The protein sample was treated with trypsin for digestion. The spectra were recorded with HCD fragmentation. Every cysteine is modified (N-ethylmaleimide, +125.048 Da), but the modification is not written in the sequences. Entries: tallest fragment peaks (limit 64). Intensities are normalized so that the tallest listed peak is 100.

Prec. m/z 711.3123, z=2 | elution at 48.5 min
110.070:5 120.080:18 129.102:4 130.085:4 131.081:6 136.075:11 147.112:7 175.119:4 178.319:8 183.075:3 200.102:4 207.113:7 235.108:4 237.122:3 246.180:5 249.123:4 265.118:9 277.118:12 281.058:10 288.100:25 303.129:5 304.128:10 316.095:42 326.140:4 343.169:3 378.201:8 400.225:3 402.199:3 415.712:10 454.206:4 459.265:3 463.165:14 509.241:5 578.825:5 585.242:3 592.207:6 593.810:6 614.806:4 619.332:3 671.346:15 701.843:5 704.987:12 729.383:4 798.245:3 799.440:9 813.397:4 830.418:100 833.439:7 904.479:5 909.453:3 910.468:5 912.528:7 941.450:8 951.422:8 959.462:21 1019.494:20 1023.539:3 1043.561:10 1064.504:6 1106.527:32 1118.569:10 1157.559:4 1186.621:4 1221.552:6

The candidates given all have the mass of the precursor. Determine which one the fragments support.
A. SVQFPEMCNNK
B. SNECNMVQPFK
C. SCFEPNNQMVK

Answer: C
b and y ions that find a matching peak: 1 for A, 1 for B and 9 for C.

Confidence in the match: 0.99
Fragment matches:
F immonium: 120.080
y1-H2O: 129.102
y1-NH3: 130.085
y1: 147.112
y2: 246.180
internal-FE-CO: 249.123
internal-FE: 277.118
a2: 288.100
b2: 316.095
y7^2: 415.712
internal-PNNQ: 454.206
b3: 463.165
internal-PNNQM: 585.242
b4: 592.207
y7-NH3: 813.397
y7: 830.418
y8-H2O: 941.450
y8: 959.462
y9: 1106.527